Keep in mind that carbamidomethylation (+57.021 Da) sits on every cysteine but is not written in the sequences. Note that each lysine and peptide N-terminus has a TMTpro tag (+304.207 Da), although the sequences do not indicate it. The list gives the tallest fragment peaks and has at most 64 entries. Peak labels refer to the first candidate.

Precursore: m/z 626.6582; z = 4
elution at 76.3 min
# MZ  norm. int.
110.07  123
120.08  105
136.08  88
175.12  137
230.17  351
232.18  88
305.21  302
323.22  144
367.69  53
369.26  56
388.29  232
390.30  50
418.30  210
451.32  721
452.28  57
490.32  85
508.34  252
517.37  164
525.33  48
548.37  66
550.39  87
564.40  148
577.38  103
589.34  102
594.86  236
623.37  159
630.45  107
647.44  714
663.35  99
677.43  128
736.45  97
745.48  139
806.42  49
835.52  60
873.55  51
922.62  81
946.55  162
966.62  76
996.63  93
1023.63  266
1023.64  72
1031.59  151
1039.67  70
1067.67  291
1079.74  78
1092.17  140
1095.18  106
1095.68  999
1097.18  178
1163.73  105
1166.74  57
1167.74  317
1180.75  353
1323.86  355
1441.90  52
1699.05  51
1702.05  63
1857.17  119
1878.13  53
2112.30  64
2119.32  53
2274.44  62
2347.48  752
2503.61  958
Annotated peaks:
- precursor, 2503.61
- y_1, 451.32
- y_3, 647.44
- y_6, 1323.86
- b_5, 1180.75
- tag ion, 305.21
- b_4, 1067.67
- internal PFK, 677.43
- b_8, 1857.17
- b_5-NH3, 1163.73
- F immonium, 120.08
- y_2, 550.39
- y_4, 1079.74
- b_3, 966.62
- a_4, 1039.67
- b_1^2, 369.26
- internal PFKPV, 873.55
- b_4-H2O^2, 525.33
Shortlist:
#1 KQTTLPFKPVK [high, 99%]
Mods: only the fixed ones | Mass error: -0.3 ppm | Share of listed intensity explained: 39% | Species: Mus musculus | Observed mass: 2502.604 Da

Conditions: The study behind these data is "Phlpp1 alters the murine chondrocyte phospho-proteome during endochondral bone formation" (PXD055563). Species of origin: Mus musculus. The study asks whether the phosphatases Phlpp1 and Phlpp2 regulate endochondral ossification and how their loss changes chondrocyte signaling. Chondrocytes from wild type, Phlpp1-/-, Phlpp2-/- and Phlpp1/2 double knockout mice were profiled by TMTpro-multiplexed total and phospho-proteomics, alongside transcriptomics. Sample conditions: material: chondrocytes; extract: total protein (unenriched); fraction: 05. The peptides come from proteins digested with trypsin. MS used: Orbitrap Fusion Lumos.